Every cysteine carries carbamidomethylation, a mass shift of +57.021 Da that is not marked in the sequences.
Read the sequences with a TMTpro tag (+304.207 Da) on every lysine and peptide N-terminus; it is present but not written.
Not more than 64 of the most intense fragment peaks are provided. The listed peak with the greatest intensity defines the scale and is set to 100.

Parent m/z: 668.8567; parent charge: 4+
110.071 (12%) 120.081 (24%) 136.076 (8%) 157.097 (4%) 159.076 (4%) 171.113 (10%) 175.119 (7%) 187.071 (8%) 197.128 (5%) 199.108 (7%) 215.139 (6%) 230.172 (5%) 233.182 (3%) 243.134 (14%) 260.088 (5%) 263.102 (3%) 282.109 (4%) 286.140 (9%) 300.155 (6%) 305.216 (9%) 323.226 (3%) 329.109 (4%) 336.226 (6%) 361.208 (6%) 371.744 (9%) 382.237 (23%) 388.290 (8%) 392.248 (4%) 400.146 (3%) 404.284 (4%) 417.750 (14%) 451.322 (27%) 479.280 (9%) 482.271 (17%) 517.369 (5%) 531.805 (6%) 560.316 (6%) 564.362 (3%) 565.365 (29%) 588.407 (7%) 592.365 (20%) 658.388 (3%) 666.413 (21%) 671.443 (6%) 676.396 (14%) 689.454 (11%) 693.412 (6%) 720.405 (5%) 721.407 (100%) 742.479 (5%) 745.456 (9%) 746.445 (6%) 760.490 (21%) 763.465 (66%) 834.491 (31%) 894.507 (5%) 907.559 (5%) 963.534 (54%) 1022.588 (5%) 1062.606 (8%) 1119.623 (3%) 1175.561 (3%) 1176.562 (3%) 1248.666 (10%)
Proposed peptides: {"SSLELEVGEIASDGSMPTNK": 0.99}
Elemental formula: C101[13C]14H192N24[15N]4O41S | Mass error: +3.9 ppm | Cleavages seen: 14 of 19 | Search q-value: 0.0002
Assigned peaks: y1 at 451.322 | y2 at 565.365 | y3 at 666.413 | y4 at 763.465 | y4 2+ at 382.237 | y5 at 894.507 | b1 at 392.248 | b2 at 479.280 | b3 at 592.365 | b4 at 721.407 | b5 at 834.491 | b6 at 963.534 | b7 at 1062.606 | b8 at 1119.623 | b9 at 1248.666 | y4-H2O at 745.456 | y4-NH3 at 746.445 | y6-H2O 2+ at 482.271 | a4 at 693.412 | int VG at 157.097 | int AS at 159.076 | int PT-CO at 171.113 | int GE at 187.071 | int PT at 199.108 | int LE-CO at 215.139 | int LE at 243.134 | int SDG at 260.088 | int EVG at 286.140 | int GEI at 300.155 | intact tag at 305.216

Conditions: The biological source of the sample is Homo sapiens. The sample: material: cells. The protein sample was treated with trypsin for digestion. Fragmentation method: HCD.